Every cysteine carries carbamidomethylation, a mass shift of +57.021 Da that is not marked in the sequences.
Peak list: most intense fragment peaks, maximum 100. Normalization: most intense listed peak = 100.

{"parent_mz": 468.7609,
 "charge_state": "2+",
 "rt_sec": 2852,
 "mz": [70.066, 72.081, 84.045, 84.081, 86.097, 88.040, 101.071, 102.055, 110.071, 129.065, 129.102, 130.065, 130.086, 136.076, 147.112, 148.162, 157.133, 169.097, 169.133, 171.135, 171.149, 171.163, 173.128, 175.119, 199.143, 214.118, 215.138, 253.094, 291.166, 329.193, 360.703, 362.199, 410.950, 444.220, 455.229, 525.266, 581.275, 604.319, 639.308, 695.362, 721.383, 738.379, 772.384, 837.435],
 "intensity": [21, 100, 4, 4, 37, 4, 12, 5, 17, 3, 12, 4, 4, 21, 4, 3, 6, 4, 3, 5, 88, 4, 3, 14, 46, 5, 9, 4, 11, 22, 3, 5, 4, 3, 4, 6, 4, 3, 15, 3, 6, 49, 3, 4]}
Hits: {"VVVNYAGSK": "firm"}
Mods: none
Formula: C42H69N11O13
Matched intensity: 65%
Cleavages seen: 6 of 8
Protein: 3-oxoacyl-[acyl-carrier-protein] reductase (THAPSDRAFT_270321, B8BTK3)
Residues whose order the peaks leave open: G7-S8
Matched peaks: 147.112 (y(1) +K), 291.166 (y(3) +GS), 362.199 (y(4) +A), 525.266 (y(5) +Y), 639.308 (y(6) +N), 738.379 (y(7) +V), 199.143 (b(2) +VV), 129.102 (y(1)-18), 130.086 (y(1)-17), 171.149 (a(2)), 101.071 (int AG-28), 129.065 (int AG), 214.118 (int VN), 72.081 (imm V), 84.081 (imm K-17), 136.076 (imm Y)

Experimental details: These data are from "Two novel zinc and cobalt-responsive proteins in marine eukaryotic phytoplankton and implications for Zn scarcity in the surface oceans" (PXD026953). Experimental condition: organism: Thalassiosira pseudonana; strain: CCMP1335; material: whole cells; treatment: zinc added (no cobalt); time: log phase; medium: EDTA-buffered trace metal seawater medium. The digestion used trypsin. The instrument used was Q Exactive.